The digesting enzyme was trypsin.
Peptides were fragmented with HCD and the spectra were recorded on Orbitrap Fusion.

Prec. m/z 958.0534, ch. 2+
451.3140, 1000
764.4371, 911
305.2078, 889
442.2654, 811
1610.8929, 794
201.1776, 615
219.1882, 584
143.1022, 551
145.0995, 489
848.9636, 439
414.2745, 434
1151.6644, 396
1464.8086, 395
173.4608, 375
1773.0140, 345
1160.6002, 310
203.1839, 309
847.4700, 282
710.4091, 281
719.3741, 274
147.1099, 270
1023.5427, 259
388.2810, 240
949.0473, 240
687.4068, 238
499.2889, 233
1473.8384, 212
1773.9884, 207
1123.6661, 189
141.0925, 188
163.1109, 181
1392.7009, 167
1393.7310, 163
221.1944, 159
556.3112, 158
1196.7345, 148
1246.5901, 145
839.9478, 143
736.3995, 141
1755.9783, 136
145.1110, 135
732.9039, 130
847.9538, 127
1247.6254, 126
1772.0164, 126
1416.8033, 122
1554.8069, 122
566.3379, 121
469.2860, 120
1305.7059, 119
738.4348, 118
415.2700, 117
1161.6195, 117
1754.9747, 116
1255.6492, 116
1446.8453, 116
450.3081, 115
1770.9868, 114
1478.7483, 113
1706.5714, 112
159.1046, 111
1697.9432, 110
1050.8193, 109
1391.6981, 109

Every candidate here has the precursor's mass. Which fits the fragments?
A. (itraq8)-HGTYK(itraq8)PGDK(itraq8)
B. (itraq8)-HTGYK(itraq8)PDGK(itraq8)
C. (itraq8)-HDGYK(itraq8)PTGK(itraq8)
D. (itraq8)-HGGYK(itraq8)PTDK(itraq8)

Answer: D
b and y ions matched in the spectrum: 8 for A, 5 for B, 5 for C and 13 for D.

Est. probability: 99%
Ions assigned:
y1: 451.3140
y4: 764.4371
whole tag: 305.2078
b1: 442.2654
a1: 414.2745
b5: 1151.6644
b8: 1464.8086
internal GGYK(itraq8): 710.4091
b4: 719.3741
parent-H2O 2+: 949.0473
b2: 499.2889
y8: 1473.8384
a5: 1123.6661
b3: 556.3112
y5: 1196.7345
b8 2+: 732.9039
y7: 1416.8033
y2: 566.3379